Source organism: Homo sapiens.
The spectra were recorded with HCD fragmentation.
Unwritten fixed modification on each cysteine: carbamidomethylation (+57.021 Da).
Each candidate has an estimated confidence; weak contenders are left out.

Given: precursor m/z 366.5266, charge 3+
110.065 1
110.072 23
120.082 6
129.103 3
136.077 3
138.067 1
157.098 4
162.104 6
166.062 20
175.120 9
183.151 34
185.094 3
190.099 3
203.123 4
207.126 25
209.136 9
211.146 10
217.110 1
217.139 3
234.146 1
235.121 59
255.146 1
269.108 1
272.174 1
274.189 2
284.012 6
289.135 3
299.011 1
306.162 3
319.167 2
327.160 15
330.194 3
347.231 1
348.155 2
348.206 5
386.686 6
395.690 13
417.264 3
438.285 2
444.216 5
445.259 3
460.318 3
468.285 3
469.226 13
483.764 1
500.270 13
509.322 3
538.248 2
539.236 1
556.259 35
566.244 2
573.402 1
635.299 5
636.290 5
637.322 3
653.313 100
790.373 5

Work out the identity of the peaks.
* 110.072 = H immonium
* 136.077 = Y immonium
* 157.098 = internal PS-CO
* 175.120 = y1+
* 183.151 = a2+
* 185.094 = internal PS
* 207.126 = internal PH-CO
* 211.146 = b2+
* 235.121 = internal PH
* 289.135 = y2-NH3+
* 306.162 = y2+
* 327.160 = y5++
* 348.155 = internal PSY
* 348.206 = internal LPH
* 386.686 = y6-H2O++
* 395.690 = y6++
* 417.264 = a4+
* 444.216 = y7++
* 445.259 = b4+
* 469.226 = y3+
* 538.248 = y4-H2O+
* 539.236 = y4-NH3+
* 556.259 = y4+
* 635.299 = y5-H2O+
* 636.290 = y5-NH3+
* 653.313 = y5+
* 790.373 = y6+

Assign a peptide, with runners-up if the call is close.
PLPHPSYMR (0.99)